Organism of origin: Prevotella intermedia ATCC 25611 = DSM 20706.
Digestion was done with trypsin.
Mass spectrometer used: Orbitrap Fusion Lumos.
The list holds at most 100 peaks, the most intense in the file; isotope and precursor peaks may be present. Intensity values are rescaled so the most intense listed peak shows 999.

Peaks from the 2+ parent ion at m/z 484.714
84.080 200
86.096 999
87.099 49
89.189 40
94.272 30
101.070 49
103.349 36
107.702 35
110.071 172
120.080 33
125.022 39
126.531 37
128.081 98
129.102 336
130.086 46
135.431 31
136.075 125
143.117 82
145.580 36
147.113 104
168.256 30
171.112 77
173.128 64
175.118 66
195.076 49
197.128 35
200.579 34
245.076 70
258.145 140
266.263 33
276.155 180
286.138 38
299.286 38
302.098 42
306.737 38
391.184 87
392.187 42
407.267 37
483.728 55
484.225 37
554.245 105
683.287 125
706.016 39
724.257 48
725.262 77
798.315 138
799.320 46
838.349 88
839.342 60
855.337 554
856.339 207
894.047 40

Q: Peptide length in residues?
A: 8 residues in total.

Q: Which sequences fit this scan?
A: IGDEYDEK (0.99)

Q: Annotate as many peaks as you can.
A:
m/z 84.080: imm(K-NH3)
m/z 86.096: imm(L/I)
m/z 87.099: imm(L/I) M+1
m/z 129.102: y1-H2O
m/z 130.086: y1-NH3
m/z 136.075: imm(Y)
m/z 143.117: a2
m/z 147.113: y1
m/z 171.112: b2
m/z 245.076: internal DE
m/z 258.145: a3
m/z 276.155: y2
m/z 286.138: b3
m/z 302.098: internal GDE
m/z 391.184: y3
m/z 392.187: y3 M+1
m/z 554.245: y4
m/z 683.287: y5
m/z 798.315: y6
m/z 799.320: y6 M+1
m/z 855.337: y7
m/z 856.339: y7 M+1